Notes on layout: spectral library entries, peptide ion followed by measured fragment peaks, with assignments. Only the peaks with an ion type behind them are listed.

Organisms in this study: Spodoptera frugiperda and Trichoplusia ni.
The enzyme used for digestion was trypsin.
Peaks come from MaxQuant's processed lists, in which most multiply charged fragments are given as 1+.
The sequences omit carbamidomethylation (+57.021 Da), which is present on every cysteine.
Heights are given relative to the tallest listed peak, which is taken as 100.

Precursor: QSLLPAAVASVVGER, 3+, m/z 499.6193
159.113	10	int. SV-CO
175.118	13	y1
187.107	22	int. SV
240.135	12	int. PAA
268.168	36	int. SVV-H2O
286.177	50	int. SVV
361.185	20	y3
460.253	62	y4
559.319	16	y5
610.357	13	b6
646.355	93	y6
663.373	14	b7-H2O
681.392	66	b7
717.394	100	y7
Confidence: very strong

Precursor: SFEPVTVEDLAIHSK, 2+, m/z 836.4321
120.081	5	imm(F)
169.134	53	int. PV-CO
173.129	10	int. VT-CO
197.129	21	int. PV
201.124	11	int. VT
207.113	93	a2
235.108	55	b2
280.165	6	int. PVT-H2O
298.175	17	int. PVT
371.201	43	y3
555.329	10	y5
560.281	11	b5
654.862	30	y12(2+)
668.409	10	y6
783.424	8	y7
912.476	57	y8
1011.548	43	y9
1112.594	100	y10
1211.662	8	y11
1308.727	98	y12
Confidence: very strong